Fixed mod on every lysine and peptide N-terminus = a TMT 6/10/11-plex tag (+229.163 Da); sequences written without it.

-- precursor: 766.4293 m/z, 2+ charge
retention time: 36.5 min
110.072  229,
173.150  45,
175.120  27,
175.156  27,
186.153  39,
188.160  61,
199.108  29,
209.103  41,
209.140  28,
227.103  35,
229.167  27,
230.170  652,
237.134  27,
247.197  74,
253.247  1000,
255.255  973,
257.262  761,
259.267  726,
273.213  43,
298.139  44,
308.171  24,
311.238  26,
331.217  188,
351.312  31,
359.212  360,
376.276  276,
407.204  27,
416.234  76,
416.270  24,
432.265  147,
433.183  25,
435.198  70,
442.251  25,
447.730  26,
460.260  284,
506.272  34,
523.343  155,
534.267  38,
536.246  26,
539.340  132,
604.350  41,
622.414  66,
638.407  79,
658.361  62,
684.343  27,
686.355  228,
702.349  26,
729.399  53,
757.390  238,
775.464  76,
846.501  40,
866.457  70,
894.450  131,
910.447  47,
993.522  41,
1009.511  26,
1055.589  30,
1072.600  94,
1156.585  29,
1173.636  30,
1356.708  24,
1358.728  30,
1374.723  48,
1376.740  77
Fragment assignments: 230.170 intact tag, 359.212 b1, 460.260 b2, 376.276 y1, 757.390 b5, 110.072 imm. H, 686.355 b4, 331.217 a1, 523.343 y2, 432.265 a2, 1072.600 y7, 775.464 y4, 622.414 y3, 658.361 a4, 729.399 a5, 910.447 b6, 298.139 internal-PEA, 846.501 y5, 1173.636 y8, 1156.585 b8, 1009.511 b7, 442.251 b2-H2O
Best hit: ETPEAH[Oxidation]VFK
Reliability: 35%

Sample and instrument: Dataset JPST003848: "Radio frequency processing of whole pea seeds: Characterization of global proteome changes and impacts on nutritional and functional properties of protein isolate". This one is from Lathyrus oleraceus subsp. oleraceus. The sample: material: seed protein isolate. Protein digestion was performed with trypsin. For these measurements the instrument was Q Exactive.